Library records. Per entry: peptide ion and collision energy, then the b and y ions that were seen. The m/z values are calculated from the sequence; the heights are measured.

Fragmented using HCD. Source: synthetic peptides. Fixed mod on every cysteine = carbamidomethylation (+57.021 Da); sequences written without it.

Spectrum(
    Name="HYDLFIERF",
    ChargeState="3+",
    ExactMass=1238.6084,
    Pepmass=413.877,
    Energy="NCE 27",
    peak_list=[(166.086,312,"y1"),(322.187,142,"y2"),(416.156,261,"b3"),(451.230,755,"y3"),(529.241,902,"b4"),(564.314,999,"y4"),(676.309,200,"b5")]
)

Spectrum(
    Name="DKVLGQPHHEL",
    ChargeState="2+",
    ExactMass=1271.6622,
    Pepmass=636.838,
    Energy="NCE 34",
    peak_list=[(132.102,21,"y1"),(244.129,445,"b2"),(343.198,408,"b3"),(398.203,368,"y3"),(409.201,17,"y7²⁺"),(456.282,126,"b4"),(506.770,22,"b9²⁺"),(513.303,17,"b5"),(535.262,90,"y4"),(571.291,83,"b10²⁺"),(579.325,50,"y10²⁺"),(632.315,542,"y5"),(641.362,59,"b6"),(817.395,999,"y7"),(875.473,82,"b8"),(930.479,497,"y8"),(1012.532,29,"b9"),(1029.548,227,"y9")]
)

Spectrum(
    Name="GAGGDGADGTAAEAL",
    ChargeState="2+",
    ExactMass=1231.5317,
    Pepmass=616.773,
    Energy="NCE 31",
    peak_list=[(129.066,77,"b2"),(132.102,811,"y1"),(186.087,53,"b3"),(203.139,999,"y2"),(243.109,43,"b4"),(358.136,118,"b5"),(486.194,39,"b7"),(601.221,138,"b8"),(759.290,71,"b10"),(830.328,338,"b11"),(901.365,385,"b12"),(1030.407,327,"b13"),(1101.444,61,"b14")]
)

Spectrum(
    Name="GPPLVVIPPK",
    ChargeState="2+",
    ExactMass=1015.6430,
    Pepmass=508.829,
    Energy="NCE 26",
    peak_list=[(147.113,16,"y1"),(155.081,419,"b2"),(244.166,37,"y2"),(252.134,91,"b3"),(341.218,542,"y3"),(365.218,70,"b4"),(431.792,104,"y8²⁺"),(454.302,69,"y4"),(464.287,87,"b5"),(480.318,64,"y9²⁺"),(553.371,92,"y5"),(563.355,65,"b6"),(652.439,150,"y6"),(676.439,141,"b7"),(765.523,107,"y7"),(773.492,9,"b8"),(862.576,999,"y8")]
)

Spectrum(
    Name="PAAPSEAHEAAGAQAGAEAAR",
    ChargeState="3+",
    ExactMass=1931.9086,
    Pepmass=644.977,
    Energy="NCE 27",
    peak_list=[(169.097,189,"b2"),(175.119,52,"y1"),(240.134,191,"b3"),(381.182,37,"b8²⁺"),(445.704,85,"b9²⁺"),(481.222,110,"b10²⁺"),(516.741,77,"b11²⁺"),(545.252,50,"b12²⁺"),(574.294,145,"y6"),(580.770,67,"b13²⁺"),(644.799,999,"b14²⁺"),(655.316,54,"y14²⁺"),(680.318,68,"b15²⁺"),(773.390,79,"y8"),(798.872,32,"y17²⁺"),(844.427,55,"y9"),(847.398,307,"y18²⁺"),(882.917,215,"y19²⁺"),(901.449,113,"y10"),(918.435,220,"y20²⁺"),(972.486,70,"y11"),(1043.523,93,"y12")]
)

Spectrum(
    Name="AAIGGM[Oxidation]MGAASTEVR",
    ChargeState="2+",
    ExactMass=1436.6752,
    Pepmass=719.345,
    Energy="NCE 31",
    peak_list=[(143.081,90,"b2"),(175.119,154,"y1"),(256.166,107,"b3"),(274.187,225,"y2"),(313.187,61,"b4"),(370.208,42,"b5"),(403.230,67,"y3"),(504.278,130,"y4"),(517.244,70,"b6"),(534.744,116,"y10²⁺"),(591.310,386,"y5"),(591.766,108,"y12²⁺"),(648.308,523,"y13²⁺"),(662.347,513,"y6"),(683.826,59,"y14²⁺"),(705.306,48,"b8"),(733.384,304,"y7"),(776.343,43,"b9"),(790.405,999,"y8"),(847.380,43,"b10"),(921.446,643,"y9"),(1068.481,110,"y10"),(1125.503,276,"y11"),(1164.502,40,"b13"),(1182.524,678,"y12"),(1295.608,36,"y13")]
)

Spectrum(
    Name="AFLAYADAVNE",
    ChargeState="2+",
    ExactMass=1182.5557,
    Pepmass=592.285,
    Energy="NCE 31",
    peak_list=[(148.060,896,"y1"),(219.113,779,"b2"),(262.103,999,"y2"),(332.197,671,"b3"),(361.172,111,"y3"),(403.234,364,"b4"),(566.297,130,"b5"),(637.334,77,"b6"),(752.361,269,"b7"),(823.398,170,"b8"),(922.467,70,"b9")]
)

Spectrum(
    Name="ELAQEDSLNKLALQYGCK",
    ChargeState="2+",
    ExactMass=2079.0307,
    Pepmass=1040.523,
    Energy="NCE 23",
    peak_list=[(307.143,224,"y2"),(364.165,697,"y3"),(442.230,196,"b4"),(527.228,901,"y4"),(571.272,239,"b5"),(655.287,625,"y5"),(686.299,429,"b6"),(768.371,490,"y6"),(839.408,828,"y7"),(883.941,388,"y15²⁺"),(886.415,227,"b8"),(919.459,999,"y16²⁺"),(952.492,573,"y8"),(967.470,168,"b17²⁺"),(976.001,283,"y17²⁺"),(1000.458,202,"b9"),(1080.587,191,"y9"),(1194.630,647,"y10"),(1241.637,637,"b11"),(1307.714,132,"y11"),(1394.746,688,"y12"),(1425.758,553,"b13"),(1509.773,489,"y13"),(1553.817,410,"b14"),(1638.816,216,"y14"),(1716.880,192,"b15")]
)

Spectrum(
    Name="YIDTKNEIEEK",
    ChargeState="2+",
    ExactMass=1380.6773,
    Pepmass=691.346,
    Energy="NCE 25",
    peak_list=[(147.113,176,"y1"),(276.155,410,"y2"),(277.155,405,"b2"),(392.182,295,"b3"),(405.198,146,"y3"),(445.235,17,"y7²⁺"),(493.229,115,"b4"),(495.759,220,"y8²⁺"),(518.282,132,"y4"),(553.272,979,"y9²⁺"),(553.772,442,"b9²⁺"),(609.814,337,"y10²⁺"),(618.293,14,"b10²⁺"),(621.324,77,"b5"),(647.325,64,"y5"),(735.367,36,"b6"),(761.368,353,"y6"),(864.410,97,"b7"),(889.463,165,"y7"),(977.494,109,"b8"),(990.510,311,"y8"),(1105.537,999,"y9"),(1106.536,658,"b9"),(1218.621,32,"y10"),(1235.579,141,"b10")]
)

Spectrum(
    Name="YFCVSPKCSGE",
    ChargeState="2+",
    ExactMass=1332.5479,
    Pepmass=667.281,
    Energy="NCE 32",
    peak_list=[(148.060,95,"y1"),(205.082,87,"y2"),(292.114,33,"y3"),(311.139,350,"b2"),(452.145,139,"y4"),(471.170,438,"b3"),(512.215,51,"y9²⁺"),(570.238,23,"b4"),(580.240,215,"y5"),(585.750,10,"y10²⁺"),(657.270,26,"b5"),(677.292,999,"y6"),(764.324,931,"y7"),(863.393,306,"y8"),(1023.423,488,"y9"),(1042.448,9,"b8"),(1170.492,47,"y10"),(1186.502,11,"b10")]
)

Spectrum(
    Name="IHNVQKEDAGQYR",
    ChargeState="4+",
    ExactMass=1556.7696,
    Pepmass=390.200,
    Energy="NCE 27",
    peak_list=[(169.595,22,"y2²⁺"),(175.119,283,"y1"),(251.150,483,"b2"),(296.664,31,"b5²⁺"),(322.166,61,"b8³⁺"),(338.182,999,"y2"),(365.193,237,"b3"),(425.233,56,"b7²⁺"),(464.262,185,"b4"),(466.241,365,"y3"),(482.236,32,"y12³⁺"),(482.746,694,"b8²⁺"),(518.265,141,"b9²⁺"),(523.262,240,"y4"),(546.775,33,"b10²⁺"),(592.320,205,"b5"),(594.299,37,"y5"),(838.369,28,"y7")]
)

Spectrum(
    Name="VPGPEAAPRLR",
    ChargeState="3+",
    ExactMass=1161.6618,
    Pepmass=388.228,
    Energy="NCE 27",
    peak_list=[(175.119,26,"y1"),(197.128,25,"b2"),(271.182,4,"y4²⁺"),(288.203,3,"y2"),(306.701,9,"y5²⁺"),(342.219,83,"y6²⁺"),(406.741,40,"y7²⁺"),(455.267,366,"y8²⁺"),(483.778,999,"y9²⁺"),(532.304,634,"y10²⁺"),(541.357,22,"y4"),(612.394,11,"y5"),(683.431,12,"y6"),(812.474,4,"y7"),(966.548,2,"y9")]
)

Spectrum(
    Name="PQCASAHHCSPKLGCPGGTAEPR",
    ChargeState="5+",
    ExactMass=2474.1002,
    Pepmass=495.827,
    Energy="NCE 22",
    peak_list=[(175.119,4,"y1"),(226.119,11,"b2"),(236.629,10,"y4²⁺"),(272.172,96,"y2"),(287.153,27,"y5²⁺"),(315.664,6,"y6²⁺"),(392.701,13,"y8²⁺"),(401.214,43,"y3"),(472.251,112,"y4"),(492.227,999,"b13³⁺"),(564.578,259,"b15³⁺"),(573.299,36,"y5"),(615.936,45,"b17³⁺"),(630.321,64,"y6"),(634.943,106,"b18³⁺"),(668.626,27,"b19³⁺"),(692.305,10,"b20³⁺")]
)